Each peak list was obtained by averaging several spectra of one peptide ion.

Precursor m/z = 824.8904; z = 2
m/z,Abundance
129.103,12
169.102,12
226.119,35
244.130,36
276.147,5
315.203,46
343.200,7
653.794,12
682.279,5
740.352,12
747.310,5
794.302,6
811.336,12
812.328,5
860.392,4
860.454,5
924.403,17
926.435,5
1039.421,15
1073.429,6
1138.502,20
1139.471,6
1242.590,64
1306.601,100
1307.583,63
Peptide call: VSGVPAVDLEDGEM[Oxidation]KS
Conf.: 90%
Next best: nothing close
Formula: C68H113N17O28S | Theoretical neutral mass: 1647.7662 Da | Explained intensity: 89% | Stretches of unproven order: V1-G3, P5-A6, D11-S16
Explained peaks: 1306.60 [y12], 1242.59 [y12-CH4SO], 1307.58 [y12 isotope], 315.20 [a4], 244.13 [b3], 226.12 [b3-H2O], 1138.50 [y10], 924.40 [y8], 1039.42 [y9], 811.34 [y7], 169.10 [b2-H2O], 653.79 [y12^2], 343.20 [b4], 794.30 [y7-NH3], 682.28 [y6], 812.33 [y7 isotope], 747.31 [y7-CH4SO]

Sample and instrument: Sample from Zea mays. The technique used to fragment the peptides was CID.